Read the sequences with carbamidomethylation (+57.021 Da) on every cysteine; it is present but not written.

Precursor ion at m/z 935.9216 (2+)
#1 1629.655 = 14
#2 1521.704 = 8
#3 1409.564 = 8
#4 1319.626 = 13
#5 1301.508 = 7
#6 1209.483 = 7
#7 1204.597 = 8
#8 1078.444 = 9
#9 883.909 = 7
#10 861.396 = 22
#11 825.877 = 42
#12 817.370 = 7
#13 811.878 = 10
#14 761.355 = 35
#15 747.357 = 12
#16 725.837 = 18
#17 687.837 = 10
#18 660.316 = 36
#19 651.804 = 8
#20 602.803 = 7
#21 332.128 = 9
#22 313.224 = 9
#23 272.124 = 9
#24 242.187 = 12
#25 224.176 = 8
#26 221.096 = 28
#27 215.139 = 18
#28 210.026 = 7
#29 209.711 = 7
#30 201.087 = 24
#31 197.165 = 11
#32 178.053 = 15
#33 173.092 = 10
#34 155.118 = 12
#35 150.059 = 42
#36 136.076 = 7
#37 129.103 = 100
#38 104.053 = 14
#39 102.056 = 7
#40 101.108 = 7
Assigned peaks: 150.059 [y1] | 221.096 [y2] | 1301.508 [y11] | 1629.655 [y14] | 242.187 [b2] | 313.224 [b3] | 1204.597 [b10] | 602.803 [b10^2] | 1319.626 [b11] | 660.316 [b11^2] | 725.837 [b12^2] | 1521.704 [b13] | 761.355 [b13^2] | 825.877 [b14^2] | 861.396 [b15^2] | 332.128 [y3-18] | 224.176 [b2-18] | 651.804 [b11-17^2] | 817.370 [b14-17^2] | 101.108 [a1] | 173.092 [internal AE-28] | 201.087 [internal AE] | 272.124 [internal AEA] | 102.056 [imm E] | 104.053 [imm M] | 136.076 [imm Y]
Top hit: KLAEQAERYDDMAEAM
Estimated confidence: 0.99
Runners-up: none close
Formula: C77H123N21O29S2 | Error: +2.6 ppm | Matched intensity: 64% | Backbone bonds with an ion: 9 of 15 | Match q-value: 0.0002 | Measured neutral mass: 1869.829 Da

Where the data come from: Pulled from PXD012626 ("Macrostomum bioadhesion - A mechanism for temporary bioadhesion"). This sample is of Macrostomum lignano origin. Sample conditions: strain: DV1; material: tail tissue; extract: deglycosylated. Cleavage enzyme: Lys-N. The instrument was Q Exactive, and the fragmentation method was HCD.